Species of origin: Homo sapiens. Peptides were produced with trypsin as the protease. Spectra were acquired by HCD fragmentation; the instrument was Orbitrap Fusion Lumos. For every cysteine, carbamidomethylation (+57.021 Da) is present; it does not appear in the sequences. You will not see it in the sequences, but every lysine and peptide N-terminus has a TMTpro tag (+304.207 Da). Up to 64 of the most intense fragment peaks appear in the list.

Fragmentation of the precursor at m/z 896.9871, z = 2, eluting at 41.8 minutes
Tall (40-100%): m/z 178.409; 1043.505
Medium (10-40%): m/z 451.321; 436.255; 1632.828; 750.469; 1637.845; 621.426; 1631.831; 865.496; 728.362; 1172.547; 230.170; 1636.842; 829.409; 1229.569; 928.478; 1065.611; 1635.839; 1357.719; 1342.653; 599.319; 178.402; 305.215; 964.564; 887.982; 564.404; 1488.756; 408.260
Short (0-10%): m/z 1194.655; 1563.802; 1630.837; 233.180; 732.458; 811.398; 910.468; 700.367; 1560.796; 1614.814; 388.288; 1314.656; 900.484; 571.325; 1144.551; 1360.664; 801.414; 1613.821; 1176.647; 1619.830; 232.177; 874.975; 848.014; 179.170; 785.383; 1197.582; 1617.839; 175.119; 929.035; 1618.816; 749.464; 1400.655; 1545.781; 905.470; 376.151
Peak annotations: y1 +K at 451.321, y2 +L at 564.404, y3 +G at 621.426, y4 +E at 750.469, y5 +D at 865.496, y6 +V at 964.564, y7 +T at 1065.611, y8 +E at 1194.655, y9 +Y at 1357.719, b1 +M at 436.255, b2 +Y at 599.319, b3 +E at 728.362, b4 +T at 829.409, b5 +V at 928.478, b6 +D at 1043.505, b7 +E at 1172.547, b8 +G at 1229.569, b9 +L at 1342.653, y4-H2O at 732.458, y8-H2O at 1176.647, b4-H2O at 811.398, b5-H2O at 910.468, a1 at 408.260, a2 at 571.325, a3 at 700.367, a4 at 801.414, a5 at 900.484, a7 at 1144.551, a9 at 1314.656, prec-H2O^2 at 887.982, intact tag at 305.215
Putative peptide: MYETVDEGLK - confident
Mods: only the fixed ones
Elemental formula: C67[13C]14H131N13[15N]4O25S
Monoisotopic mass: 1791.9574 Da
Mass error: +1.3 ppm
Cleavages seen: 9 of 9
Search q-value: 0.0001
Taxon: Homo sapiens
Observed mass: 1791.960 Da
Residues whose order the peaks leave open: none